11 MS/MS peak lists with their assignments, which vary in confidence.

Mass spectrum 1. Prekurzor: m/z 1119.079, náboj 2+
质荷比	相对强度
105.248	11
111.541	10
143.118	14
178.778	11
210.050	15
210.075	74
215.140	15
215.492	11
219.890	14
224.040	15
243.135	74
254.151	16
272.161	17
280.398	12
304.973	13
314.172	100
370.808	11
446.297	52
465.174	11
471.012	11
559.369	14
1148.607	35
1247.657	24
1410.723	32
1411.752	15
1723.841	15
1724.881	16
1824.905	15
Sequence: IEAVTGQGAYVEMNSQISVLK - 0.90
Monoisotopic mass: 2236.1409 Da; Explained intensity: 59%; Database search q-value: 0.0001; Neutral mass: 2236.143 Da; Order taken from the database: I1-E2, G6-A9, E12-I17, S18-K21
Peak labels:
- y4+, 446.297
- y10+, 1148.607
- y11+ +V, 1247.657
- y12+ +Y, 1410.723
- y16+, 1723.841
- y17+ +T, 1824.905
- b2+ +IE, 243.135
- b3+ +A, 314.172
- a2+, 215.140
- internal AVT-H2O, 254.151
- internal AVT, 272.161

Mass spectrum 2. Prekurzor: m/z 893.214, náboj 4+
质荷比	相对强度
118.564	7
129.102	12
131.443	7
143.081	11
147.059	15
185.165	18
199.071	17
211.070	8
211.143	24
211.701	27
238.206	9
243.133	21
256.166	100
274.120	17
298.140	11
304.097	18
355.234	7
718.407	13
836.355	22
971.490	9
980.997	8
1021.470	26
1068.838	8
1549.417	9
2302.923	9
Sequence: AAIVC[+71.0371]EPSLVSLAHELSFGDLVLLGKGEEMTGGR - 0.60
Neutral mass: 3568.827 Da
Peak labels:
- y8+, 836.355
- y10+ +GK, 1021.470
- b2+ +AA, 143.081
- b3+ +I, 256.166
- b4+ +V, 355.234
- internal EL, 243.133
- internal VC[+71.0371], 274.120
- internal C[+71.0371]E, 304.097

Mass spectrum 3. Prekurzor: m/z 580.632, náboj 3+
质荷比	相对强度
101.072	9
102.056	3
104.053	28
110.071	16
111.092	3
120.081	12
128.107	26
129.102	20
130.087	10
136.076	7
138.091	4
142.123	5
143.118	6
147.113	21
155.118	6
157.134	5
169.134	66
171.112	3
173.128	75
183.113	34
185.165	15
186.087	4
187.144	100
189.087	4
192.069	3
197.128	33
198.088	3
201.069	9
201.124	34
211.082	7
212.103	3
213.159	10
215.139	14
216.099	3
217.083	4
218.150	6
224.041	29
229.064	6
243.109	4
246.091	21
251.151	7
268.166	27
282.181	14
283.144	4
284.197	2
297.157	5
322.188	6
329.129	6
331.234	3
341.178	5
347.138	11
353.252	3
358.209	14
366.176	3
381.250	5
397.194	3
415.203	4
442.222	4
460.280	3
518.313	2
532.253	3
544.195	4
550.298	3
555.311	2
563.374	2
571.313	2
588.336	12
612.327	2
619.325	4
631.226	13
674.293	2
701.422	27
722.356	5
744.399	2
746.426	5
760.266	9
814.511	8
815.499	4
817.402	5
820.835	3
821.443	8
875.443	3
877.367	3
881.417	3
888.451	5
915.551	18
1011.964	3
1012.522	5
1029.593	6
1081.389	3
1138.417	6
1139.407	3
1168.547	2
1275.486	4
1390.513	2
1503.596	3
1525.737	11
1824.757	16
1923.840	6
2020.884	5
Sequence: TISESPLHMVIC[+71.0371]PNK - 0.90
Neutral mass: 1738.874 Da
Peak labels:
- y1+ +K, 147.113
- y3+ +PN, 358.209
- y4+ +C[+71.0371], 532.253
- y6+ +VI, 744.399
- y7+ +M, 875.443
- y8+ +H, 1012.522
- y13+, 1525.737
- b2+ +TI, 215.139
- y1-H2O+, 129.102
- y1-NH3+, 130.087
- y3-NH3+, 341.178
- b2-H2O+, 197.128
- a2+, 187.144
- immonium E, 102.056
- immonium M, 104.053
- immonium H, 110.071

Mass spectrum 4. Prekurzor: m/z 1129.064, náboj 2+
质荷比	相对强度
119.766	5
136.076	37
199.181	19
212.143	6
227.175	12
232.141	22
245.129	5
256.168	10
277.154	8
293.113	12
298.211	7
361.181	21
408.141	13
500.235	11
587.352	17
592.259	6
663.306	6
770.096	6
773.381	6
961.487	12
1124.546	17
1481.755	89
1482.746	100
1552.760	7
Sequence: LLYEDAAPFLYMQDLIEGR - 0.90
Monoisotopic mass: 2256.1137 Da; Explained intensity: 86%; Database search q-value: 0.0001; Neutral mass: 2256.113 Da; Order taken from the database: Y3-A6, P8-L10, M12-D14, G18-R19
Peak labels:
- y2+ +GR, 232.141
- y3+ +E, 361.181
- y5+ +LI, 587.352
- y8+ +MQD, 961.487
- y9+ +Y, 1124.546
- y12+ +PFL, 1481.755
- y13+ +A, 1552.760
- b2+ +LL, 227.175
- a2+, 199.181
- internal PF, 245.129
- internal LY, 277.154
- internal YE, 293.113
- internal YED, 408.141
- immonium Y, 136.076
- y12+ 13C, 1482.746

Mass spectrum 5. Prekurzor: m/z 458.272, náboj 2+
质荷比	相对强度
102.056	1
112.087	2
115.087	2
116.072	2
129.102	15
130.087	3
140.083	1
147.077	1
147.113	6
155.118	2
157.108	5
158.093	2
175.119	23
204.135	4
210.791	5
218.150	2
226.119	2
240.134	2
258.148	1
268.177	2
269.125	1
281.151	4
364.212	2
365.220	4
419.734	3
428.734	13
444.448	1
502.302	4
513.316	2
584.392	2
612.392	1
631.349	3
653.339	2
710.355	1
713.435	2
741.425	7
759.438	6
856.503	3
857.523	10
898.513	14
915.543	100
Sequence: RKEVVER - 0.99
Monoisotopic mass: 914.5298 Da; Explained intensity: 60%; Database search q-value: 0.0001; Neutral mass: 914.529 Da; Order taken from the database: none
Peak labels:
- y1+ +R, 175.119
- y4+ +VVE, 502.302
- y5+ +E, 631.349
- y6+ +K, 759.438
- b4+, 513.316
- b5+ +V, 612.392
- b6+ +E, 741.425
- y1-H2O+, 157.108
- y1-NH3+, 158.093
- b2-NH3+, 268.177
- a5+, 584.392
- a6+, 713.435
- precursor+, 915.543
- immonium E, 102.056
- immonium R-NH3, 112.087

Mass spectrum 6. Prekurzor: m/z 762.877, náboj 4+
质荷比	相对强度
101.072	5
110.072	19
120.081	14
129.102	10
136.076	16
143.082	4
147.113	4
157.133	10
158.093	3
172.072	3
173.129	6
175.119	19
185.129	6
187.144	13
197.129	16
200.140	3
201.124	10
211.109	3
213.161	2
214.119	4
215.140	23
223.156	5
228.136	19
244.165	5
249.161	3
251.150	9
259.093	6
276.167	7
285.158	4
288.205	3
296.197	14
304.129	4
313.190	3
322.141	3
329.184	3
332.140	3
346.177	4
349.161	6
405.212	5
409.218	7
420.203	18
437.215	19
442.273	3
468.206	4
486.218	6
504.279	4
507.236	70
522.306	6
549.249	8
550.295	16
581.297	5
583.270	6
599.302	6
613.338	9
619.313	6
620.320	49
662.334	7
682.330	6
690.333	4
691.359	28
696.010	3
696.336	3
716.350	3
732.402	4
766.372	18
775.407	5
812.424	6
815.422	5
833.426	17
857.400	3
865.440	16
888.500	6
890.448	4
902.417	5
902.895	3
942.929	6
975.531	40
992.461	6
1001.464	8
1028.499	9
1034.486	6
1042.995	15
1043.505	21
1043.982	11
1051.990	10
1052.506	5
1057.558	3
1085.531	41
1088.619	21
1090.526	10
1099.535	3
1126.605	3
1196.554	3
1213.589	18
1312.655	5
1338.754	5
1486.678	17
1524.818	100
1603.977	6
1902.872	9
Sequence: EELNIPVM[+15.9949]HDDQHGTAVVTLAAAISAC[+71.0371]R - 0.90
Neutral mass: 3047.479 Da
Peak labels:
- y1+ +R, 175.119
- y2+ +C[+71.0371], 349.161
- y3+ +A, 420.203
- y4+ +S, 507.236
- y5+ +I, 620.320
- y6+ +A, 691.359
- y6++, 346.177
- y8+ +AA, 833.426
- b2+ +EE, 259.093
- b4+ +LN, 486.218
- b5+ +I, 599.302
- b16++, 902.417
- b17+ +V, 1902.872
- b18++ +V, 1001.464
- b19++ +T, 1051.990
- y1-NH3+, 158.093
- y2-NH3+, 332.140
- y8-H2O+, 815.422
- b4-H2O+, 468.206
- b5-H2O+, 581.297
- b17-H2O++, 942.929
- b18-H2O++, 992.461
- b19-H2O++, 1042.995
- b20-H2O++, 1099.535
- internal AAA, 214.119
- internal GTAV, 329.184
- immonium Q, 101.072
- immonium H, 110.072
- b19-H2O++ 13C, 1043.505

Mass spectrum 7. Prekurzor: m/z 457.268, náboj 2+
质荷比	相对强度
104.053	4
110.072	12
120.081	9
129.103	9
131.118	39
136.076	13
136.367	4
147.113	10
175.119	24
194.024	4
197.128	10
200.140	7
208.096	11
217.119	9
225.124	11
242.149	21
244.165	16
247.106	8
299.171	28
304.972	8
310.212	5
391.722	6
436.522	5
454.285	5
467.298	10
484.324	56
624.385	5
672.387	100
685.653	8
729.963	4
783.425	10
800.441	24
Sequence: IQGMPVIR - 0.99
Monoisotopic mass: 912.5215 Da; Explained intensity: 61%; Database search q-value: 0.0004; Neutral mass: 912.521 Da; Order taken from the database: P5-I7
Peak labels:
- y1+ +R, 175.119
- y4+ +PVI, 484.324
- y6+ +GM, 672.387
- y7+ +Q, 800.441
- b2+ +IQ, 242.149
- b3+ +G, 299.171
- y4-NH3+, 467.298
- y7-NH3+, 783.425
- b2-NH3+, 225.124
- internal PV, 197.128
- internal PVI, 310.212
- immonium M, 104.053

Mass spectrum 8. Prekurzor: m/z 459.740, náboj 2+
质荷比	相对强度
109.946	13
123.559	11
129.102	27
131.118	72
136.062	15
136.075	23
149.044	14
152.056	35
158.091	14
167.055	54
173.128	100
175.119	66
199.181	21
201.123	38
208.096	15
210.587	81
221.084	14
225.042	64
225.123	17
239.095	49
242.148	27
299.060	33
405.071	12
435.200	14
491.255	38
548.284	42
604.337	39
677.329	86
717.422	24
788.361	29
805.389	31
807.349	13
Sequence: IQELMER - 0.99
Monoisotopic mass: 917.4641 Da; Explained intensity: 29%; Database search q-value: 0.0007; Neutral mass: 917.465 Da; Order taken from the database: M5-E6
Peak labels:
- y1+ +R, 175.119
- y3+ +ME, 435.200
- y4+ +L, 548.284
- y5+ +E, 677.329
- y6+ +Q, 805.389
- b2+ +IQ, 242.148
- y1-NH3+, 158.091
- y6-NH3+, 788.361
- b2-NH3+, 225.123

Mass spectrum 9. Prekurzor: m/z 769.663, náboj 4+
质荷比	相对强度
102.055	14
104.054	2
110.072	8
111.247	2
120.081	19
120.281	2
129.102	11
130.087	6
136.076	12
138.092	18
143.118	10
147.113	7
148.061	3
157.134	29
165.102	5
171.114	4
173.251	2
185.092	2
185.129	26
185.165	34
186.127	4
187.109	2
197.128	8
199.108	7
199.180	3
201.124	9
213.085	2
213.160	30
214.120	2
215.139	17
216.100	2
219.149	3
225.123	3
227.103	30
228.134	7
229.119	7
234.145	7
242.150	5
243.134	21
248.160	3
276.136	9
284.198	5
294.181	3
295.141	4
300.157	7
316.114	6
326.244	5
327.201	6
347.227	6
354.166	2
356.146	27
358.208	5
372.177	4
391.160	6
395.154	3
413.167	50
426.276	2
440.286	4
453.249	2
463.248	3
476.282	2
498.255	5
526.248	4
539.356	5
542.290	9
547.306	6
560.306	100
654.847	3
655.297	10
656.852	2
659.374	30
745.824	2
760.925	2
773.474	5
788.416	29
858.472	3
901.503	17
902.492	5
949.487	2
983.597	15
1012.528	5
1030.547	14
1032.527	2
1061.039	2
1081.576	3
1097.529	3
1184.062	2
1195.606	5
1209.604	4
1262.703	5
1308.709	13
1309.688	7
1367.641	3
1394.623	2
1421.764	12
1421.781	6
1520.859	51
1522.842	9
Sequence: LVLNVGYSHPVEIVPEEGIEIEVPSQTK - 0.99
Monoisotopic mass: 3074.6176 Da; Explained intensity: 71%; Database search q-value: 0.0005; Neutral mass: 3074.623 Da; Order taken from the database: L1-V2, G6-E12, P15-I19, S25-Q26
Peak labels:
- y1+ +K, 147.113
- y2+ +T, 248.160
- y4+ +SQ, 463.248
- y5+ +P, 560.306
- y6+ +V, 659.374
- y7+ +E, 788.416
- y8+ +I, 901.503
- y9+ +E, 1030.547
- b2+ +LV, 213.160
- b3+ +L, 326.244
- b4+ +N, 440.286
- b5+ +V, 539.356
- b12+, 1308.709
- b12++, 654.847
- b13+ +I, 1421.781
- b14+ +V, 1520.859
- b14++, 760.925
- y1-H2O+, 129.102
- y1-NH3+, 130.087
- y3-H2O+, 358.208
- y5-H2O+, 542.290
- y9-H2O+, 1012.528
- y24-H2O++, 1309.688
- a2+, 185.165
- internal GI-CO, 143.118
- internal GI, 171.114
- internal PS, 185.092
- internal PV, 197.128
- internal PE-CO, 199.108
- internal VE-CO, 201.124
- internal NV, 214.120
- internal EI-CO, 215.139
- internal SQ, 216.100
- internal EI-H2O, 225.123
- internal PE, 227.103
- internal LN, 228.134
- internal VE, 229.119
- internal EI, 243.134
- internal EGI, 300.157
- internal EEG, 316.114
- internal VLN, 327.201
- internal EIE-H2O, 354.166
- internal PEE, 356.146
- internal EIE, 372.177
- internal PEEG, 413.167
- internal PEEGI, 526.248
- internal PEEGIE, 655.297
- immonium E, 102.055
- immonium H, 110.072
- immonium Y, 136.076

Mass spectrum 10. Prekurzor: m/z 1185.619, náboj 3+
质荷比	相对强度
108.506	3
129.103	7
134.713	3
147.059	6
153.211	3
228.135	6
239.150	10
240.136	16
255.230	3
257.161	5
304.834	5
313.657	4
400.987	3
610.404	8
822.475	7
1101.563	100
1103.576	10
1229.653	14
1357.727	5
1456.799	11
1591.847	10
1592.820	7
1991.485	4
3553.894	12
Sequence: AVVLARPDEQGNLEVC[+71.0371]AYVVQKPGSEFAPAGLR - 0.90
Neutral mass: 3553.835 Da
Peak labels:
- y5++, 257.161
- y11+, 1101.563
- y12+ +K, 1229.653
- y13+ +Q, 1357.727
- y14+ +V, 1456.799
- b6+, 610.404
- b8+ +PD, 822.475
- b15+, 1591.847
- internal NL, 228.135
- internal APA, 240.136

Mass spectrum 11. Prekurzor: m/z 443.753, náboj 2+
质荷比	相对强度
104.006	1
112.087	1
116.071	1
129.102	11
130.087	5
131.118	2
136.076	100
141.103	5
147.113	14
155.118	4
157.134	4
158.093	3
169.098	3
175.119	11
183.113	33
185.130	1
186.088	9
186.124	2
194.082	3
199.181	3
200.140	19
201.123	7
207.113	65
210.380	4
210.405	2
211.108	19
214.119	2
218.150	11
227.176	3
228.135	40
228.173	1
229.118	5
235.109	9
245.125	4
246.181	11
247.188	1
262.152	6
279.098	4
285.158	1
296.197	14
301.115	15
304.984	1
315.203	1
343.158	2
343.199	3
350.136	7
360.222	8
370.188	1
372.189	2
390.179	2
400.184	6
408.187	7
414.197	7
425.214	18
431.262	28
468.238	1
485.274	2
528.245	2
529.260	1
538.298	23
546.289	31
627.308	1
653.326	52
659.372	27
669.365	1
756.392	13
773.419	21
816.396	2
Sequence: LNIDANVK - 0.99
Monoisotopic mass: 885.4920 Da; Explained intensity: 38%; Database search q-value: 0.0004; Neutral mass: 885.491 Da; Order taken from the database: none
Peak labels:
- y1+ +K, 147.113
- y2+ +V, 246.181
- y3+ +N, 360.222
- y4+ +A, 431.262
- y5+ +D, 546.289
- y6+ +I, 659.372
- y7+ +N, 773.419
- b2+ +LN, 228.135
- y1-H2O+, 129.102
- y1-NH3+, 130.087
- y3-NH3+, 343.199
- y5-NH3+, 529.260
- y7-NH3+, 756.392
- b2-NH3+, 211.108
- a2+, 200.140
- internal ANV, 285.158
- internal DAN, 301.115
- internal DANV, 400.184
- internal NIDA, 414.197

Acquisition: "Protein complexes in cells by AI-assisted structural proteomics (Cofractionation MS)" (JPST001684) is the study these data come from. Organism of origin: Bacillus subtilis subsp. subtilis str. 168. The sample was digested using trypsin. What were the spectra measured on? Q Exactive.